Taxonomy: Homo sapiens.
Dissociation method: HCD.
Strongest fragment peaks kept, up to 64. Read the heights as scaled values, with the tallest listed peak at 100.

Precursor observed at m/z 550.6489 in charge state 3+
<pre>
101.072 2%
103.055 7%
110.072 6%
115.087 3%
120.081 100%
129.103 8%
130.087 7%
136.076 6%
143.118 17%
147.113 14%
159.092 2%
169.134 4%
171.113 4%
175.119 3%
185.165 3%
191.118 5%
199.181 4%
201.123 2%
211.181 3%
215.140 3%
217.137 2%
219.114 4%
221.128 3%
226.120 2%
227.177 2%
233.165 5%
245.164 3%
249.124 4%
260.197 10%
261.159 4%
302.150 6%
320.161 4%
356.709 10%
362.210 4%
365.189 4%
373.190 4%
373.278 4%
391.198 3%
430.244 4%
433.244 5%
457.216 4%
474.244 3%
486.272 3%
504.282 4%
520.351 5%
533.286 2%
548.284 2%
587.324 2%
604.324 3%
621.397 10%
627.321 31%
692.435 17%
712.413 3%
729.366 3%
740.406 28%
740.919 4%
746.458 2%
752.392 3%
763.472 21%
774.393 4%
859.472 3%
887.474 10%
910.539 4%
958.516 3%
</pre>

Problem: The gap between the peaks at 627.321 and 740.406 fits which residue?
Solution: The gap is 113.085, which matches leucine or isoleucine (L/I), residue mass 113.084.

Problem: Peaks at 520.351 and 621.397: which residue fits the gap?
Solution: Taking the difference yields 101.046, in agreement with threonine (T), residue mass 101.048.

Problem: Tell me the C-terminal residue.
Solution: It is lysine (K).

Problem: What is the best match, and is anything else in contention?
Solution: GIQRGDLFAATFLIK
ID confidence: confident, 99%

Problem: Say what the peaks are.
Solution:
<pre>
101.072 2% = immonium Q
103.055 7% = none
110.072 6% = none
115.087 3% = none
120.081 100% = immonium F
129.103 8% = y1-H2O
130.087 7% = y1-NH3
136.076 6% = none
143.118 17% = a2
147.113 14% = y1
159.092 2% = none
169.134 4% = none
171.113 4% = b2
175.119 3% = none
185.165 3% = none
191.118 5% = FA-CO internal
199.181 4% = LI-CO internal
201.123 2% = none
211.181 3% = none
215.140 3% = none
217.137 2% = none
219.114 4% = FA internal
221.128 3% = TF-CO internal
226.120 2% = none
227.177 2% = LI internal
233.165 5% = LF-CO internal
245.164 3% = none
249.124 4% = TF internal
260.197 10% = y2
261.159 4% = LF internal
302.150 6% = ATF-H2O internal
320.161 4% = ATF internal
356.709 10% = none
362.210 4% = TFL internal
365.189 4% = none
373.190 4% = none
373.278 4% = y3
391.198 3% = FAAT internal
430.244 4% = none
433.244 5% = ATFL internal
457.216 4% = QRGD internal
474.244 3% = none
486.272 3% = none
504.282 4% = none
520.351 5% = y4
533.286 2% = none
548.284 2% = none
587.324 2% = none
604.324 3% = none
621.397 10% = y5
627.321 31% = b6
692.435 17% = y6
712.413 3% = a7
729.366 3% = none
740.406 28% = b7
740.919 4% = none
746.458 2% = none
752.392 3% = none
763.472 21% = y7
774.393 4% = none
859.472 3% = none
887.474 10% = b8
910.539 4% = y8
958.516 3% = b9
</pre>

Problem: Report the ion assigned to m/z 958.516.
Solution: The peak at m/z 958.516 is assigned to b9, which represents the first 9 residues (GIQRGDLFA), charge 1+.